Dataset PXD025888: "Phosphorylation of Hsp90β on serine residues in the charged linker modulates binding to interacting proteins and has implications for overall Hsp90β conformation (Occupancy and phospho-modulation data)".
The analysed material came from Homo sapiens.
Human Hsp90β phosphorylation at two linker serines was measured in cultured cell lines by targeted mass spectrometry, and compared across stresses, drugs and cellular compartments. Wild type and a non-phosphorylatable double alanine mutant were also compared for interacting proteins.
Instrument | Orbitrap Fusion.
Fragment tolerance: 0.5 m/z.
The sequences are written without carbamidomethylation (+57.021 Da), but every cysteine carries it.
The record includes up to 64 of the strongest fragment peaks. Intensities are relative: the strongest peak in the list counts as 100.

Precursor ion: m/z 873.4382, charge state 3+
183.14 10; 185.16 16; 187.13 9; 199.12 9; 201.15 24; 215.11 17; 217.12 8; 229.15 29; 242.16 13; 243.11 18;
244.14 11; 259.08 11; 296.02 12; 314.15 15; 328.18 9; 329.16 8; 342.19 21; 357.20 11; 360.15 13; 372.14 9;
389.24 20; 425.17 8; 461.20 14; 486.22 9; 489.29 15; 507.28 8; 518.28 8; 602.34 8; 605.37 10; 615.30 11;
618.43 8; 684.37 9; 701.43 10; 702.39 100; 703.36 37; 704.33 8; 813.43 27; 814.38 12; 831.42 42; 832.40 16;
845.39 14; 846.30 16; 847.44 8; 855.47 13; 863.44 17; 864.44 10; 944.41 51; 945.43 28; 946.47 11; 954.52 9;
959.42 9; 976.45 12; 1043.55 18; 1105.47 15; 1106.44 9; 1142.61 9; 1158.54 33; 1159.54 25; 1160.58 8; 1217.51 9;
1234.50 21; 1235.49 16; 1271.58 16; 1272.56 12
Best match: EVMFLNELEEILDVIEPSEFSK[Label:13C(6)15N(2)] (99%)
Mass error: -1.4 ppm | Share of listed intensity explained: 64% | Bond coverage: 17 of 21 | Protein match: Serine/threonine-protein phosphatase 2A 56 kDa regulatory subunit delta isoform (PPP2R5D, Q14738) | Residues: 377-398 | Species: Homo sapiens
Assignments: y2 = 242.16, y3 = 389.24, y4 = 518.28, y5 = 605.37, y6 = 702.39, y7 = 831.42, y8 = 944.41, y9 = 1043.55, y10 = 1158.54, y11 = 1271.58, b2 = 229.15, b3 = 360.15, b4 = 507.28, b7 = 863.44, b8 = 976.45, b9 = 1105.47, b10 = 1234.50, b3-H2O = 342.19, b5-H2O = 602.34, b7-H2O = 845.39, b10-NH3 = 1217.51, a2 = 201.15, b8-NH3 or b16^2 = 959.42, y6+i = 703.36, y7+i = 832.40, b7+i = 864.44, y8+i = 945.43, b9+i = 1106.44, y10+i = 1159.54, b10+i = 1235.49, y11+i = 1272.56